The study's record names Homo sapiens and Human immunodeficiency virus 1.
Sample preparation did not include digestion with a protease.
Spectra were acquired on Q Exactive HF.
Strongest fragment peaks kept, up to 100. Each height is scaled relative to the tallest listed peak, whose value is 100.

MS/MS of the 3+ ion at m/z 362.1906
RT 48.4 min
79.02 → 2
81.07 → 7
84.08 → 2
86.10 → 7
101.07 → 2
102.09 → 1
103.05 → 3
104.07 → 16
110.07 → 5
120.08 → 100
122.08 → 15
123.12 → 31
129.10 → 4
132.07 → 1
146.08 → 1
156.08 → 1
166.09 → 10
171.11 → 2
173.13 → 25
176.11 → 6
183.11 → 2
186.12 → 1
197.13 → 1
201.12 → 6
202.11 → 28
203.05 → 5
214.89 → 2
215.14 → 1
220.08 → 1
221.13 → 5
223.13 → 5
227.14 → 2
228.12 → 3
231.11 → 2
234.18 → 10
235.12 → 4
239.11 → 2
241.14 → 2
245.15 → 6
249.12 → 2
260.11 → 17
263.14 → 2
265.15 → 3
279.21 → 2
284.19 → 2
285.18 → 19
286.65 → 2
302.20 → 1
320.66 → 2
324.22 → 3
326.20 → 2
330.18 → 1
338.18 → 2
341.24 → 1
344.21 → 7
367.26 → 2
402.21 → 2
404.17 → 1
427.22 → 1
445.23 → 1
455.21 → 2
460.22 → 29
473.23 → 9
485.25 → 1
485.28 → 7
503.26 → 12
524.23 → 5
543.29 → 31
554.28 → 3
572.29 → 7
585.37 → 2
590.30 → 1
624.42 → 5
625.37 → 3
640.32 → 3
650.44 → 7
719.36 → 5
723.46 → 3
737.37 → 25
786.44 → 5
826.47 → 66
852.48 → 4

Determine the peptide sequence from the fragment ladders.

The 3+ precursor at m/z 362.1906 corresponds to a neutral mass of 1083.550 Da.

y series (read from the C-terminus; start 19.018, water plus a proton):
y1 166.09: +147.07 = F
y2 265.15: +99.06 = V
y3 402.21: +137.06 = H
y4 503.26: +101.05 = T
y5 640.32: +137.06 = H
y6 737.37: +97.05 = P
Going from the last y ion to the whole peptide (MH+): 347.19 = a stretch of undetermined residues

Together the steps give <gap 347.19>PHTHVF, with each open stretch written as its mass.

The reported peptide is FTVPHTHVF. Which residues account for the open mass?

Gap 347.19 -> FTV (347.185)
Whole peptide: calculated 1083.550 Da, measured 1083.550.

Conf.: very high
Peak assignments:
ion	m/z
immonium F	120.08
y6+	737.37
y4+	503.26
y1+	166.09
internal PHTH	473.23
internal PHTHV	572.29
a2+	221.13
y6-H2O+	719.36
immonium H	110.07
y2+	265.15
y5+	640.32
b2-H2O+	231.11
b2+	249.12
internal THV	338.18
y5++	320.66
y3+	402.21
b3-H2O+	330.18
y4-H2O+	485.25